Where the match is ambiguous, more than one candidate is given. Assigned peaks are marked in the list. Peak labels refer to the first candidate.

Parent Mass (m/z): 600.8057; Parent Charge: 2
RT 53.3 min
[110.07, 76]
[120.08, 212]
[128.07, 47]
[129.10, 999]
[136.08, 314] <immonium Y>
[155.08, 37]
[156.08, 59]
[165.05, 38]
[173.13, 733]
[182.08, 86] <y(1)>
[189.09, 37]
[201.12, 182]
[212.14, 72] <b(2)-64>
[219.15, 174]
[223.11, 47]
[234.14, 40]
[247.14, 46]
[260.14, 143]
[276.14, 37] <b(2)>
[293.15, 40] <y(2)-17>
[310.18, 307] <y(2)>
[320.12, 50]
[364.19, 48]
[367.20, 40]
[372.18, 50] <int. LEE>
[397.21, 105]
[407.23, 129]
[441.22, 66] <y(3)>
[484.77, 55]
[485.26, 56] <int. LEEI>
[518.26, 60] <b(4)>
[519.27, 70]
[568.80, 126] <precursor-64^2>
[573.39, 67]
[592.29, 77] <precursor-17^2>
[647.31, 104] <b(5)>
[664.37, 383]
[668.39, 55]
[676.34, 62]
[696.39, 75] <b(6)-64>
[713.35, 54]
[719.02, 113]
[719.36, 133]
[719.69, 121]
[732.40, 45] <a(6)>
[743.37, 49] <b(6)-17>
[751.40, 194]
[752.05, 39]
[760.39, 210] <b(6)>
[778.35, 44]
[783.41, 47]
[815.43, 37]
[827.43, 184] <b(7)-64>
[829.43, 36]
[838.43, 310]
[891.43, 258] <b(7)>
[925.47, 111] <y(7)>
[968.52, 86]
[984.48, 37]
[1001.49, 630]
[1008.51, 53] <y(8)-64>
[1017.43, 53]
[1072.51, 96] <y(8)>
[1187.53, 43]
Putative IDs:
1. KM(+15.99)LEEIMKY: 99%
Elemental formula: C53H89N11O16S2; Calculated monoisotopic mass: 1199.5930 Da; Precursor mass error: +3.2 ppm; Matched intensity: 30%; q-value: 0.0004; Species: Homo sapiens; Order not shown by the fragments: L3-E4

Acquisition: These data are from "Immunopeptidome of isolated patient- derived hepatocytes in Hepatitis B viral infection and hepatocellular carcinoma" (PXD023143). This sample is of Homo sapiens origin. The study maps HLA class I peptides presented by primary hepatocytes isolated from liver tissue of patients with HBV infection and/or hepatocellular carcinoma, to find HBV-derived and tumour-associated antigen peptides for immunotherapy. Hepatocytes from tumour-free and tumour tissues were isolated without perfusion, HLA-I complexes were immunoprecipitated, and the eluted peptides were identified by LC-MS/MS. The sample: extract: HLA-I bound peptides (immunoprecipitation). Protease treatment was omitted before the peptides were measured. Acquired on Orbitrap Fusion Lumos with HCD.